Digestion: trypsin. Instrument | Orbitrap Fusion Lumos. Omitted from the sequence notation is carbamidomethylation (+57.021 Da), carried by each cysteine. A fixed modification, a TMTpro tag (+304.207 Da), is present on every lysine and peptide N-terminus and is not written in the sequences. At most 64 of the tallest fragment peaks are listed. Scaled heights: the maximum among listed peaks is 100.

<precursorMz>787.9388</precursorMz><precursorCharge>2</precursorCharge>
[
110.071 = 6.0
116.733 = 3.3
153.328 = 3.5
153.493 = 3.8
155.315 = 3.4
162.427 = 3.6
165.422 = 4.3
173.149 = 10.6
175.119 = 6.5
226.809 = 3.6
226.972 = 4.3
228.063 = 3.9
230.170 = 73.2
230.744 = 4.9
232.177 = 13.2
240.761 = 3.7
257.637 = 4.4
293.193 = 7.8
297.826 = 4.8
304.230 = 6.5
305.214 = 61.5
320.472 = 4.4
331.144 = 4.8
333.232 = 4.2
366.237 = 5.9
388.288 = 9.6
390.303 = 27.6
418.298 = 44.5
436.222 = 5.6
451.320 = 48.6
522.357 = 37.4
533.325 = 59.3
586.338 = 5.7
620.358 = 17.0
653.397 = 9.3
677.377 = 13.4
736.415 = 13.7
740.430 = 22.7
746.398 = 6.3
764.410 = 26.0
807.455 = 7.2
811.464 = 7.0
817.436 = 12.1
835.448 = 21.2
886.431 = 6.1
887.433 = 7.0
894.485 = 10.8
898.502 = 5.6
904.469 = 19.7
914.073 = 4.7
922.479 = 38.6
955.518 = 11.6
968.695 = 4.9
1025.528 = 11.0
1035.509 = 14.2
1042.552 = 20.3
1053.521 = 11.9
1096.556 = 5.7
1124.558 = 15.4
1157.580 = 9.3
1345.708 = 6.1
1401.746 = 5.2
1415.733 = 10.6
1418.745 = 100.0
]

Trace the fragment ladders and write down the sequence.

At charge 2+, a precursor m/z of 787.9388 gives a neutral mass of 1573.863 Da.

Beginning at water plus a proton (19.018), read the y ions from the C-terminus:
y1 451.320: +432.302 = K(+304.21)
y2 522.357: +71.037 = A
y3 653.397: +131.040 = M
y4 740.430: +87.033 = S
y5 811.464: +71.034 = A
y6 898.502: +87.038 = S
y7 955.518: +57.016 = G
y8 1042.552: +87.034 = S
y9 1157.580: +115.028 = D
Delta (MH+ - last y): 417.29 = L/I with the terminal +304.21

From the N-terminus, the b series, with one proton (1.007) as its origin:
b1 418.298: +417.291 = L/I with the terminal +304.21
b2 533.325: +115.027 = D
b3 620.358: +87.033 = S
b4 677.377: +57.019 = G
b5 764.410: +87.033 = S
b6 835.448: +71.038 = A
b7 922.479: +87.031 = S
b8 1053.521: +131.042 = M
b9 1124.558: +71.037 = A
(MH+ - H2O) less the final b ion: 432.30 = K(+304.21)

Peptide matched to the spectrum: LDSGSASMAK, computed mass 1573.863 Da. The steps do not tell L from I, so the letters chosen there are not shown by the ladders.

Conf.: 0.99
Interpreted peaks: 305.21 -> whole tag, 390.30 -> a1, 418.30 -> b1, 451.32 -> y1, 522.36 -> y2, 533.33 -> b2, 620.36 -> b3, 653.40 -> y3, 677.38 -> b4, 736.42 -> a5, 740.43 -> y4, 746.40 -> b5-H2O, 764.41 -> b5, 807.46 -> a6, 811.46 -> y5, 817.44 -> b6-H2O, 835.45 -> b6, 894.49 -> a7, 898.50 -> y6, 904.47 -> b7-H2O, 922.48 -> b7, 955.52 -> y7, 1025.53 -> y8-NH3, 1035.51 -> b8-H2O, 1042.55 -> y8, 1053.52 -> b8, 1096.56 -> a9, 1124.56 -> b9, 1157.58 -> y9